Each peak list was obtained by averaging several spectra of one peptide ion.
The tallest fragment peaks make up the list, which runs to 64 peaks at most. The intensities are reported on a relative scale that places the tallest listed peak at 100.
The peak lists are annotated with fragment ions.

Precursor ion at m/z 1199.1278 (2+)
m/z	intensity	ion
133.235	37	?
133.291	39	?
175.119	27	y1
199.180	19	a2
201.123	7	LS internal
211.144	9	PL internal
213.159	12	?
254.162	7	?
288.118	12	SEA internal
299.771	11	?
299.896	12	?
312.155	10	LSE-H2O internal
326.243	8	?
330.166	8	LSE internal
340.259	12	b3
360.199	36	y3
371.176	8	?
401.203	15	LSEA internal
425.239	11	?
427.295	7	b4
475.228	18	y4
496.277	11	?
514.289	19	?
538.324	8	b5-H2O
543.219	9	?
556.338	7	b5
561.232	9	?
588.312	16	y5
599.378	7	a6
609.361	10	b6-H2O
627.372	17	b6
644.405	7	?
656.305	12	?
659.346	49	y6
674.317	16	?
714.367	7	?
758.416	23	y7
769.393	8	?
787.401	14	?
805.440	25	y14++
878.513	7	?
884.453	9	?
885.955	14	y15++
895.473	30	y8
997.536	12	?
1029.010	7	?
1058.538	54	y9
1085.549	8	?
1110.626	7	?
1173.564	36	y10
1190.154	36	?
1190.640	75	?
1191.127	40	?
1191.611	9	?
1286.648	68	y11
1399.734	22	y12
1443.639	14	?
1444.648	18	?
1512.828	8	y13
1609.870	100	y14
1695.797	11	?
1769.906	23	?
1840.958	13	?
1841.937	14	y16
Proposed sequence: LLLSEAC[+58.0055]PLILDYHVALDNAR - very strong
Modifications: carboxymethylation on C7 | Formula: C107H173N27O33S | Calculated mass: 2396.2410 Da | Matched intensity: 56% | Bond coverage: 17 of 20

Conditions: Sampled organism(s): Escherichia coli. Fragmented using HCD.